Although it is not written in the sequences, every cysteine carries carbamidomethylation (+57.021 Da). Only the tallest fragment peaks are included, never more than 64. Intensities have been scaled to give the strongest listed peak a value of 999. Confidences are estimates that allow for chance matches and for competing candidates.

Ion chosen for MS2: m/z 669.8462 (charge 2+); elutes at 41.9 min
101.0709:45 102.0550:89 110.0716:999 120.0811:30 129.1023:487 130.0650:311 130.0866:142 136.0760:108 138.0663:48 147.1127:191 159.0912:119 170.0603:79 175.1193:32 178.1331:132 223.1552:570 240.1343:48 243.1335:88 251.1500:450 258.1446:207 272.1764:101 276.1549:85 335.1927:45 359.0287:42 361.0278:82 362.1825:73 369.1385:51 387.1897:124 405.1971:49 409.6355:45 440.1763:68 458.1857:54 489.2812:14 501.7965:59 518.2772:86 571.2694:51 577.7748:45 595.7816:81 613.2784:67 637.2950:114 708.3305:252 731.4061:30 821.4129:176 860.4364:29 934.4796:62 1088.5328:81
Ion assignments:
m/z 147.1127: y1 +K
m/z 276.1549: y2 +E
m/z 405.1971: y3 +E
m/z 518.2772: y4 +L
m/z 251.1500: b2 +HL
m/z 637.2950: b5 +EEQ
m/z 708.3305: b6 +A
m/z 821.4129: b7 +L
m/z 129.1023: y1-H2O
m/z 130.0866: y1-NH3
m/z 258.1446: y2-H2O
m/z 387.1897: y3-H2O
m/z 362.1825: b3-H2O
m/z 223.1552: a2
m/z 243.1335: int LE
m/z 458.1857: int EEQA
m/z 101.0709: Q immonium
m/z 102.0550: E immonium
m/z 110.0716: H immonium
First choice: HLEEQALLEEK
Probability correct: 0.99
Theoretical neutral mass: 1337.6827 Da | Matched intensity: 70% | Bonds covered: 7 of 10 | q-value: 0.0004

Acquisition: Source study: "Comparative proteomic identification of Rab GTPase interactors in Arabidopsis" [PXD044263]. The sample was sourced from Arabidopsis thaliana. Recorded for this sample: strain: Col-0; material: roots; treatment: naphthyl acetic acid; dose: 5 µM; time: 3 days after treatment (17 days growth); medium: 0.3x Murashige and Skoog, 1% sucrose, liquid; extract: anti-GFP co-immunoprecipitation of crosslinked microsomes. Enzyme used for proteolysis: trypsin. Data were collected on Q Exactive.